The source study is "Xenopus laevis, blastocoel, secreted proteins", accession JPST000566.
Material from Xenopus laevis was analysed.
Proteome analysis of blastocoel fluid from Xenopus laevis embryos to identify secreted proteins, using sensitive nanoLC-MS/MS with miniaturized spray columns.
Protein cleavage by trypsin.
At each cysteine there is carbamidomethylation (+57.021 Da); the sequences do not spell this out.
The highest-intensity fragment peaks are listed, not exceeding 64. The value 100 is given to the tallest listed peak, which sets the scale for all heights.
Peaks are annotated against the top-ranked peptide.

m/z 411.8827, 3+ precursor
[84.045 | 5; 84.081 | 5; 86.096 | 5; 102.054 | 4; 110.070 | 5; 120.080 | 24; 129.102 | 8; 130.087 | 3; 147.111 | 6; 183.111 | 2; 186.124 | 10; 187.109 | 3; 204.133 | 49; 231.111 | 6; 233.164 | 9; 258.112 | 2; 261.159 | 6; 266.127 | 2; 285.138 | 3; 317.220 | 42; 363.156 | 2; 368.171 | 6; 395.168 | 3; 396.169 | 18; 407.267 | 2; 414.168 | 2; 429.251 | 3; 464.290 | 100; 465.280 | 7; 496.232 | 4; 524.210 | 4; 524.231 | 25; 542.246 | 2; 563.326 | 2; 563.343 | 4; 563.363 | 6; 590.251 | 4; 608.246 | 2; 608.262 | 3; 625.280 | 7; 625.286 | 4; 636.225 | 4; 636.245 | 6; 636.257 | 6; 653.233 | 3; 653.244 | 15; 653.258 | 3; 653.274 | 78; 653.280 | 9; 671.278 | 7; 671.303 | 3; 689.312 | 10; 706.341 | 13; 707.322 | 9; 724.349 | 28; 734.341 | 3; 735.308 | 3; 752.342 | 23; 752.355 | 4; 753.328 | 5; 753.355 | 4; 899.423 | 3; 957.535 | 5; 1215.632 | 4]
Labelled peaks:
147.111 y1 +K
204.133 y2 +G
317.220 y3 +L
464.290 y4 +F
563.363 y5 +V
957.535 y8 +HQE
414.168 b3 +EFH
542.246 b4 +Q
671.278 b5 +E
129.102 y1-H2O
130.087 y1-NH3
186.124 y2-H2O
187.109 y2-NH3
396.169 b3-H2O
524.231 b4-H2O
653.274 b5-H2O
752.342 b6-H2O
753.328 b6-NH3
899.423 b7-H2O
102.054 a1
233.164 FL-CO internal
258.112 QE internal
261.159 FL internal
266.127 HQ internal
285.138 FH internal
395.168 HQE internal
84.045 imm(E-H2O)
84.081 imm(K-NH3)
86.096 imm(L/I)
110.070 imm(H)
120.080 imm(F)
753.355 b6-H2O iso1
What it could be:
#1 EFHQEVFLGK (confidence 99%)
Modified residues: none; Chemical formula: C58H84N14O16; Error: +5.9 ppm; Explained intensity: 72%; Bonds covered: 8 of 9; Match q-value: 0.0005; Observed mass: 1232.626 Da; Order not fixed by the main ion series: E1-F2